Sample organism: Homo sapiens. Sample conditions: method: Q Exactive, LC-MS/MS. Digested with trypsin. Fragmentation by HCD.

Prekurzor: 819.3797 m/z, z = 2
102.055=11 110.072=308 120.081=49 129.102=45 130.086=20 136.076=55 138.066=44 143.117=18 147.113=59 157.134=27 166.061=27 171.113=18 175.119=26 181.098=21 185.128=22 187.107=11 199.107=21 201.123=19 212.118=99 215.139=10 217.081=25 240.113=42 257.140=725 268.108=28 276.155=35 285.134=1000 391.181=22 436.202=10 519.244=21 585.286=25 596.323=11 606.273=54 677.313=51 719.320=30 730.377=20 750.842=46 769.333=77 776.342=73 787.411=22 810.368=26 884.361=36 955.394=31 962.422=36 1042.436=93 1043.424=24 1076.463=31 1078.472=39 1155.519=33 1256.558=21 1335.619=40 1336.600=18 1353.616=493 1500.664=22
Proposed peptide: HFPTISADYSQDEK (confidence 0.99)
PTMs: none
Elemental formula: C72H104N18O26
Calculated monoisotopic mass: 1636.7369 Da
Species: Homo sapiens
Residues whose order the peaks leave open: none
Peak labels:
102.055=11(imm(E)) 110.072=308(imm(H)) 120.081=49(imm(F)) 129.102=45(y1-H2O) 130.086=20(y1-NH3) 136.076=55(imm(Y)) 138.066=44(n/a) 143.117=18(n/a) 147.113=59(y1) 157.134=27(n/a) 166.061=27(n/a) 171.113=18(internal PT-CO) 175.119=26(n/a) 181.098=21(internal PT-H2O) 185.128=22(n/a) 187.107=11(n/a) 199.107=21(internal PT) 201.123=19(internal IS) 212.118=99(n/a) 215.139=10(internal TI) 217.081=25(n/a) 240.113=42(n/a) 257.140=725(a2) 268.108=28(n/a) 276.155=35(y2) 285.134=1000(b2) 391.181=22(y3) 436.202=10(n/a) 519.244=21(y4) 585.286=25(internal PTISAD) 596.323=11(b5) 606.273=54(y5) 677.313=51(y12^2+) 719.320=30(n/a) 730.377=20(n/a) 750.842=46(y13^2+) 769.333=77(y6) 776.342=73(n/a) 787.411=22(n/a) 810.368=26(precursor-H2O^2+) 884.361=36(y7) 955.394=31(y8) 962.422=36(n/a) 1042.436=93(y9) 1043.424=24(n/a) 1076.463=31(n/a) 1078.472=39(n/a) 1155.519=33(y10) 1256.558=21(y11) 1335.619=40(y12-H2O) 1336.600=18(y12-NH3) 1353.616=493(y12) 1500.664=22(y13)